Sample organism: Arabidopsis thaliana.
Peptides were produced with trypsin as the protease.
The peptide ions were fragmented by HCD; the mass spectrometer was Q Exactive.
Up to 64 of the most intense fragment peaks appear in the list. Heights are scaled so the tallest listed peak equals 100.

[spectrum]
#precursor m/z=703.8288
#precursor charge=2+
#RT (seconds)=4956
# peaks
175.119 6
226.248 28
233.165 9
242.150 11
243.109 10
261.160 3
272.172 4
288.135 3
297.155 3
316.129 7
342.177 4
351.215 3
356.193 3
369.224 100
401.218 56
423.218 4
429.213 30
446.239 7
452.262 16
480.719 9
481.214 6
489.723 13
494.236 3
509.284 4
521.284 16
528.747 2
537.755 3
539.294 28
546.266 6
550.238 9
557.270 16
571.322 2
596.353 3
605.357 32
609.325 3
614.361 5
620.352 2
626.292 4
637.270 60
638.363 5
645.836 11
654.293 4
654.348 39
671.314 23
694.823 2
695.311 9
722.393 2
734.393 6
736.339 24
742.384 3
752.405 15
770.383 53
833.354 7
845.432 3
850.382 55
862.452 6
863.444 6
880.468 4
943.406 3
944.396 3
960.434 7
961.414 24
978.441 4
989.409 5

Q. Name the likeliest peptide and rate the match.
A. (pyro)-QGFIQNVST(ph)PPR
Match probability: 99%
Close rivals: nothing close

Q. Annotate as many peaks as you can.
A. 175.119 -> y(1); 233.165 -> int FI-CO; 242.150 -> int IQ; 243.109 -> int QN; 261.160 -> int FI; 272.172 -> y(2); 288.135 -> a(3); 316.129 -> b(3); 342.177 -> int QNV; 351.215 -> y(3)-H2O; 356.193 -> int IQN; 369.224 -> y(3); 401.218 -> a(4); 429.213 -> b(4); 446.239 -> int GFIQ; 452.262 -> y(4)-H3PO4; 480.719 -> y(8)-H2O(2+); 481.214 -> y(8)-NH3(2+); 489.723 -> y(8)(2+); 537.755 -> y(9)-NH3(2+); 539.294 -> y(5)-H3PO4; 546.266 -> y(9)(2+); 550.238 -> y(4); 557.270 -> b(5); 637.270 -> y(5); 638.363 -> y(6)-H3PO4; 654.293 -> b(6)-NH3; 671.314 -> b(6); 694.823 -> prec-H2O(2+); 695.311 -> prec-NH3(2+); 736.339 -> y(6); 742.384 -> a(7); 752.405 -> y(7)-H3PO4; 770.383 -> b(7); 833.354 -> y(7)-NH3; 850.382 -> y(7); 880.468 -> y(8)-H3PO4; 960.434 -> y(8)-H2O; 961.414 -> y(8)-NH3; 978.441 -> y(8)